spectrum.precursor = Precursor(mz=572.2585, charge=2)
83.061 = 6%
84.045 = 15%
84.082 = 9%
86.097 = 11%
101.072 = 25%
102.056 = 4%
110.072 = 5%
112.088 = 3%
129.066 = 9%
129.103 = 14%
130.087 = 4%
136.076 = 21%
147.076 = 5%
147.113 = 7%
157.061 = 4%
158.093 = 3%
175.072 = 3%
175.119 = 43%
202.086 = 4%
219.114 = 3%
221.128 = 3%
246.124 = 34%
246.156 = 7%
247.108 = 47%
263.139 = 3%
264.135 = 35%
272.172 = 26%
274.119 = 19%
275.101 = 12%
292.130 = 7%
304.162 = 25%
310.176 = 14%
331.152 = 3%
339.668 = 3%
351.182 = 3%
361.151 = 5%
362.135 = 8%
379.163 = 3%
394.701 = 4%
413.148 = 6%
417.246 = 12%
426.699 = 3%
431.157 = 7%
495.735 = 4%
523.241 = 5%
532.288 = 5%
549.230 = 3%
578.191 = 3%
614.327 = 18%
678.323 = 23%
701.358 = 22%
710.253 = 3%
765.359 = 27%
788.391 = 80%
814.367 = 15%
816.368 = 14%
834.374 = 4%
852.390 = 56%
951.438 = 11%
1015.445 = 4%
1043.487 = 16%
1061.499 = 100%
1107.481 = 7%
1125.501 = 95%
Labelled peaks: y1 (175.119), y2 (304.162), y3 (417.246), y5 (678.323), y5²⁺ (339.668), y6 (765.359), y7 (852.390), y7²⁺ (426.699), y8 (1015.445), b2 (292.130), b3 (379.163), y1-NH3 (158.093), y5-CH4SO (614.327), y5-NH3²⁺ (331.152), y6-CH4SO (701.358), y7-CH4SO (788.391), y7-H2O (834.374), y7-CH4SO²⁺ (394.701), b2-H2O (274.119), b2-NH3 (275.101), b3-H2O (361.151), b3-NH3 (362.135), b5-CH4SO (549.230), b6-NH3 (710.253), a1 (101.072), a2 (264.135), imm. E-H2O (84.045), imm. L/I (86.097), imm. E (102.056), imm. R-NH3 (112.088), imm. Y (136.076)
Peptide call: QYSSM(+15.99)NIER
Certainty: 99%
Lower-ranked matches: none in contention
Modified residues: oxidation on M5 | Precursor mass error: -0.2 ppm | Bonds covered: 7 of 8 | Measured neutral mass: 1142.502 Da | Order not fixed by the main ion series: M5-N6

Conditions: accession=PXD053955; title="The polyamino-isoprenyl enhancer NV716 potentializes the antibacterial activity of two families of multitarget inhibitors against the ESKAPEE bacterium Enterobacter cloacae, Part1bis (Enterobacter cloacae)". Material from Enterobacter cloacae was analysed. Experimental condition: strain: ATCC 23355; material: cell lysate; extract: streptavidin enrichment of click-labelled proteins. Enzyme: trypsin. These spectra were measured on Q Exactive Plus. Fragment peaks have been charge-reduced to 1+ wherever their charge could be determined.